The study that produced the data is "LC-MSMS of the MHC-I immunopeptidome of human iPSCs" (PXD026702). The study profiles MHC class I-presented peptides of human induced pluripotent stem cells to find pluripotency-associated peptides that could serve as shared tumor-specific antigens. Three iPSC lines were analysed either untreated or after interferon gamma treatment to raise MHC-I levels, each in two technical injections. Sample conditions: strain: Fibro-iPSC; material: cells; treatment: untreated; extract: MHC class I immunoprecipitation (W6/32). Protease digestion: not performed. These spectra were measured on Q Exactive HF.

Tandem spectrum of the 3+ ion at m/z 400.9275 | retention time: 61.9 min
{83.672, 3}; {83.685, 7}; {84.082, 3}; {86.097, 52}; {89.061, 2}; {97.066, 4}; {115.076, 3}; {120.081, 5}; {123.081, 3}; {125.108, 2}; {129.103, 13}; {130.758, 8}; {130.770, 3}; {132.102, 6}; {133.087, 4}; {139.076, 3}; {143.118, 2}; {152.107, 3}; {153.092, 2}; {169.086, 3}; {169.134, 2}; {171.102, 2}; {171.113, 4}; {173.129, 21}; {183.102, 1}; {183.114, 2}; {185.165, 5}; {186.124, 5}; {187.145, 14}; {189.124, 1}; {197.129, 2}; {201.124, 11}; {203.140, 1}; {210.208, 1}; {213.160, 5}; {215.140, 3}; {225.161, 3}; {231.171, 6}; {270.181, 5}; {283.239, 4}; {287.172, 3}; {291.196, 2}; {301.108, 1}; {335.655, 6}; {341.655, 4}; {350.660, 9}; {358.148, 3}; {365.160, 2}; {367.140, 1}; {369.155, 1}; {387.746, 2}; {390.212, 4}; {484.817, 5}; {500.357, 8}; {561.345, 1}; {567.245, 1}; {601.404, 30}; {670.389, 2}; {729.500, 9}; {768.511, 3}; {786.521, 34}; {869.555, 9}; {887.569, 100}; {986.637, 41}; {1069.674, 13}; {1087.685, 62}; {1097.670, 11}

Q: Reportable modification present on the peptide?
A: No, nothing to report.

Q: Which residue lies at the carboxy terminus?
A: That is leucine or isoleucine (L/I).

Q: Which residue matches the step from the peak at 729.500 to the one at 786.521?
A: The difference is 57.021, which corresponds to glycine (G), residue mass 57.021.

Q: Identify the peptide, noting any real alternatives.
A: LTVTGKTVRLL
Assignment confidence: almost certain, 99%

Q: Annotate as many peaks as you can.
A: 132.102 = y1 | 500.357 = y4 | 601.404 = y5 | 729.500 = y6 | 786.521 = y7 | 887.569 = y8 | 986.637 = y9 | 1087.685 = y10 | 215.140 = b2 | 1069.674 = b10 | 768.511 = y7-H2O | 869.555 = y8-H2O | 484.817 = y9-H2O++ | 197.129 = b2-H2O | 187.145 = a2 | 173.129 = internal TV-CO | 183.114 = internal TV-H2O | 186.124 = internal GK | 201.124 = internal TV | 287.172 = internal TGK | 84.082 = imm(K-NH3) | 86.097 = imm(L/I)

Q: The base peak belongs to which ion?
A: The ion at m/z 887.569 is y8, corresponding to the last 8 residues (TGKTVRLL), charge 1+.